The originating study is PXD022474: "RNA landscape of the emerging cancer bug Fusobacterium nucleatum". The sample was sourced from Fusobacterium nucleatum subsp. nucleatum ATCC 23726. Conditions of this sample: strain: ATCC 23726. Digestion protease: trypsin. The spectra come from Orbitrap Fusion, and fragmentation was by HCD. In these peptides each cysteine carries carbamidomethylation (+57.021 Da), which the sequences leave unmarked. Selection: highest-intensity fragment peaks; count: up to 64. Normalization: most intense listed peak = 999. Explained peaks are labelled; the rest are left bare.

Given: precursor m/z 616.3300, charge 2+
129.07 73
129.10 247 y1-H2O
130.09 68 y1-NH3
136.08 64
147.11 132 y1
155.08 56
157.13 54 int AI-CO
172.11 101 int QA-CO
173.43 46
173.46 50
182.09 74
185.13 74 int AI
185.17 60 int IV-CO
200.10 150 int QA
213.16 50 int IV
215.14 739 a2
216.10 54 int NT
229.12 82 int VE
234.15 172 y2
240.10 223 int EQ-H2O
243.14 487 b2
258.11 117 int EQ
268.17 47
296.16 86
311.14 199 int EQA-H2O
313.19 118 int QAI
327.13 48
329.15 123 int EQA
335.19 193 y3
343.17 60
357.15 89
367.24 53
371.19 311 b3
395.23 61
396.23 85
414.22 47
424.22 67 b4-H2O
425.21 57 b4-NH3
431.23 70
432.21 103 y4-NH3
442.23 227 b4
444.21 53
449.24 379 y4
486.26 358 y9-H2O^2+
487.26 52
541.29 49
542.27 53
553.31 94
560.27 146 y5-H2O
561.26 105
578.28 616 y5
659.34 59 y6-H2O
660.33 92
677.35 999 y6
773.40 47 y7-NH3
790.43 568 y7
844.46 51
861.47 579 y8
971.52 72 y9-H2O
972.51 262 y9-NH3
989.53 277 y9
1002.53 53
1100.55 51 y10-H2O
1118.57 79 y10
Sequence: IEQAIVENTSK
Probability correct: 99%
Alternatives: none
Modified residues: none
Formula: C52H90N14O20
Bond coverage: 10 of 10
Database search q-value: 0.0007
Organism: Fusobacterium nucleatum
Order taken from the database: none